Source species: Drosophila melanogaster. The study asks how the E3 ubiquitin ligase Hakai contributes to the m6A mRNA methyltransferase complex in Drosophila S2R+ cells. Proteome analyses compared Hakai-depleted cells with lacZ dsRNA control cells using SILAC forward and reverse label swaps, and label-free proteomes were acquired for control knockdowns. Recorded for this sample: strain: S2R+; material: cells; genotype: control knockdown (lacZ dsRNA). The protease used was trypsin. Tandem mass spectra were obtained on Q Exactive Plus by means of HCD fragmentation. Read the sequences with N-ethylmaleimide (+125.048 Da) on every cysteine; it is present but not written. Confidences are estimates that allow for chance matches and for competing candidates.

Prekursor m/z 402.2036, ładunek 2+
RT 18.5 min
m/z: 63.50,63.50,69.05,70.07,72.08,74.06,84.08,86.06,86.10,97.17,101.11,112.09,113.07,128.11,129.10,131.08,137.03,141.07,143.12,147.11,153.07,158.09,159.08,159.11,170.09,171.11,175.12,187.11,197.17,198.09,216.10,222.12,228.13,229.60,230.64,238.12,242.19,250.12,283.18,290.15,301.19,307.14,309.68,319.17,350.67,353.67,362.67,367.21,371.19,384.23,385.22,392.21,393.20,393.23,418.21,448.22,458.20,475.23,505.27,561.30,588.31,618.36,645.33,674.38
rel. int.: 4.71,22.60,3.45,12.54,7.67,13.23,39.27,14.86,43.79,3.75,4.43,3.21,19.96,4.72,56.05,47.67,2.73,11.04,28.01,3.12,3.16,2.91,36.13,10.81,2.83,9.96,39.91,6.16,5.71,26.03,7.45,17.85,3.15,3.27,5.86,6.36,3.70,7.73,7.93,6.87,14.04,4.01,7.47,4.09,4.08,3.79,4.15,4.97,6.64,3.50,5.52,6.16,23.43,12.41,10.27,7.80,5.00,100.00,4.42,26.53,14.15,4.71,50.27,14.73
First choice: GTGLGQDR (prob. 99%)
Modifications: none; Calculated mass: 802.3933 Da; Share of listed intensity explained: 55%; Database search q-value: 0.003; Order taken from the database: G1-T2
Assigned peaks: {"175.12": "y(1)", "290.15": "y(2)", "418.21": "y(3)", "475.23": "y(4)", "238.12": "y(4)++", "588.31": "y(5)", "645.33": "y(6)", "159.08": "b(2)", "216.10": "b(3)", "158.09": "y(1)-NH3", "458.20": "y(4)-NH3", "229.60": "y(4)-NH3++", "141.07": "b(2)-H2O", "198.09": "b(3)-H2O", "131.08": "a(2)", "393.20": "precursor-H2O++", "143.12": "int. GL-CO", "171.11": "int. GL", "228.13": "int. GLG", "74.06": "imm T", "86.10": "imm L/I", "112.09": "imm R-NH3"}
Likely also present: KLIEGSR/2 at m/z 401.74, with b(2) 242.19, y(3) 319.17, y(4) 448.22, y(5) 561.30, y(6) 674.38